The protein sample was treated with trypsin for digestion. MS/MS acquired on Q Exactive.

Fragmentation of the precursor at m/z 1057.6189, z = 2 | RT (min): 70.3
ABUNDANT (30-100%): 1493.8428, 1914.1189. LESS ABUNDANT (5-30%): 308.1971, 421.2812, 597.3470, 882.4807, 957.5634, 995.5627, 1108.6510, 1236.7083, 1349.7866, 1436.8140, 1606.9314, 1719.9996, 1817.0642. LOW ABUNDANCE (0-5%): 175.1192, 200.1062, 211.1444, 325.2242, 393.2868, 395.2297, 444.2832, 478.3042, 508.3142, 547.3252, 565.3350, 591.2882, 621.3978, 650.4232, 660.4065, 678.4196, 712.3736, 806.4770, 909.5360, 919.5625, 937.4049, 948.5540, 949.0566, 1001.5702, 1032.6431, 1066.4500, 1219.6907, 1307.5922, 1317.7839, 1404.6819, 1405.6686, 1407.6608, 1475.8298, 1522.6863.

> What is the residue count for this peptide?
20 amino acid residues.

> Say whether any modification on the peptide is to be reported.
No modification to report.

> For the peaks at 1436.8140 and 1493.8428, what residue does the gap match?
The spacing of 57.0288 matches glycine (G), whose residue mass is 57.0215.

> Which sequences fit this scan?
- ISPPLIGSIQILGIDHAITR | 99%

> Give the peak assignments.
1914.1189 y18, 1493.8428 y14, 597.3470 y5, 1817.0642 y17, 1236.7083 y11, 882.4807 y8, 995.5627 y9, 1606.9314 y15, 1108.6510 y10, 1349.7866 y12, 421.2812 PPLI internal, 1436.8140 y13, 957.5634 y18^2, 308.1971 PPL internal, 1719.9996 y16, 949.0566 y18-17^2, 712.3736 y6, 1219.6907 y11-17, 175.1192 y1, 621.3978 b6, 660.4065 b7-18, 565.3350 PPLIGS internal, 211.1444 PL internal, 395.2297 b4, 678.4196 b7, 508.3142 b5, 1475.8298 y14-18, 650.4232 a7, 478.3042 PPLIG internal, 948.5540 y18-18^2

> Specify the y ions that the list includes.
y1, y5, y6, y8, y9, y10, y11, y12, y13, y14, y15, y16, y17 and y18.

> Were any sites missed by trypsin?
None present.